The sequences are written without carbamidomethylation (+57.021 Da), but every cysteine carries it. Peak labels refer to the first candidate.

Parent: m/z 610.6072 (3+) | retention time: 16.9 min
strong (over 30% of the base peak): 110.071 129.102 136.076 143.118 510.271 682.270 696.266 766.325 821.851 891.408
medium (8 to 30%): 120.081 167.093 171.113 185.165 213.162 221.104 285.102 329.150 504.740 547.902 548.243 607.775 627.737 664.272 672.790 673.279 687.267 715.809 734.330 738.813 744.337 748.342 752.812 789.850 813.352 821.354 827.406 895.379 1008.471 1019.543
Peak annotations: Imm-H (110.071) | Imm-F (120.081) | Imm-Y (136.076) | a(2) (143.118) | b(2) (171.113) | y(10)(2+) (607.775) | y(12)(2+) (715.809) | y(13)-CH4SO(2+) (734.330) | y(6) (744.337) | y(13)(2+) (766.325) | y(14)-H2O(2+) (821.354) | y(14)-NH3(2+) (821.851) | y(7)-CH4SO (827.406) | y(7) (891.408)
Likeliest peptide: GLQTSEDAHFYAM[Oxidation]STR, 0.90
PTMs: oxidation on M13; Share of listed intensity explained: 48%; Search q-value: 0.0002

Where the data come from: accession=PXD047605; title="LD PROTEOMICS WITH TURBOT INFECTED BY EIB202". Sample species: Scophthalmus maximus. Sample details: material: liver lipid droplets; time: 48 hours post-injection; treatment: PBS injection (control). Protein cleavage by trypsin. Mass spectrometer Q Exactive HF, fragmentation HCD.